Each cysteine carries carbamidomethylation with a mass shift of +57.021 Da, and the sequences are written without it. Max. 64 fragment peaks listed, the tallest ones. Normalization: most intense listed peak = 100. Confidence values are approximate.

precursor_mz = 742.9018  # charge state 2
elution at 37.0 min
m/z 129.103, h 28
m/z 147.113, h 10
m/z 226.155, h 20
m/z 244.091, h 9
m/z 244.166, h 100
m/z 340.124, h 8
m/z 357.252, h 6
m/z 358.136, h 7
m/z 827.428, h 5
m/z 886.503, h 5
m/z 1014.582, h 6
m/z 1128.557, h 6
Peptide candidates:
1. ENNLKEVSVDIPK	near certain
Monoisotopic mass: 1483.7882 Da
Mass error: +0.6 ppm
Matched intensity: 100%
Order not shown by the fragments: E1-N2, E6-V7, S8-D10
Explained peaks: 244.166 y2, 129.103 y1-H2O, 226.155 y2-H2O, 147.113 y1, 244.091 b2, 340.124 b3-H2O, 358.136 b3, 357.252 y3, 1128.557 b10, 1014.582 y9, 827.428 b7, 886.503 y8

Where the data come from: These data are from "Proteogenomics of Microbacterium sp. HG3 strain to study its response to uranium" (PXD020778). The sample under study is from Microbacterium sp. Sample details: strain: HG3. The enzyme used for digestion was trypsin. Analysis was carried out on Q Exactive HF.